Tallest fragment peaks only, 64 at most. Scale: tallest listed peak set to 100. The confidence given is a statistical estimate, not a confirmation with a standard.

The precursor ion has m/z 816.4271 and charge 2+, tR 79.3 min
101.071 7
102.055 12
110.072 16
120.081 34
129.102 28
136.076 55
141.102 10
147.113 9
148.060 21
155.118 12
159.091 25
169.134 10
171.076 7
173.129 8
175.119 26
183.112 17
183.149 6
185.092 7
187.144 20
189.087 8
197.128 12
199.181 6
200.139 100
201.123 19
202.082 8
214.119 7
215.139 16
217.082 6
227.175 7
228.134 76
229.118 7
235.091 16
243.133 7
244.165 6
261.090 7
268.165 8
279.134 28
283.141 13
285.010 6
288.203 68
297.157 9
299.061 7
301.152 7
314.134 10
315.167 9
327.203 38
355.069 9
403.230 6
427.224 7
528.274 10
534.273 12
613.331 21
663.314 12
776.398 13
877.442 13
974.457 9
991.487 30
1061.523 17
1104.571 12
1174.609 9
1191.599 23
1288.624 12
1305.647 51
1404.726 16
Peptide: NLVNSLNTLEMDLR
Confidence: 99%
Formula: C68H118N20O24S; Monoisotopic mass: 1630.8349 Da; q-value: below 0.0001; Protein: Probable prefoldin subunit 2 (Pfdn2, Q9VTE5)
Fragment annotation: {"imm. E": 102.055, "internal SL-CO": 173.129, "y1+": 175.119, "internal SL-H2O": 183.112, "internal TL-CO": 187.144, "internal TL-H2O": 197.128, "a2+": 200.139, "internal SL": 201.123, "internal NS": 202.082, "internal VN": 214.119, "internal TL": 215.139, "b2+": 228.134, "internal DL": 229.118, "internal LE": 243.133, "internal EM": 261.090, "internal VNS-H2O": 283.141, "y2+": 288.203, "internal NSL-H2O": 297.157, "internal VNS": 301.152, "internal NSL": 315.167, "b3+": 327.203, "y3+": 403.230, "b5+": 528.274, "y4+": 534.273, "y5+": 663.314, "y6+": 776.398, "y7+": 877.442, "y8-NH3+": 974.457, "y8+": 991.487, "y9+": 1104.571, "y10+": 1191.599, "y11-NH3+": 1288.624, "y11+": 1305.647, "y12+": 1404.726}

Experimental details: This sample is of Drosophila melanogaster origin. Digestion: trypsin. Acquisition details: instrument Q Exactive, fragmentation HCD.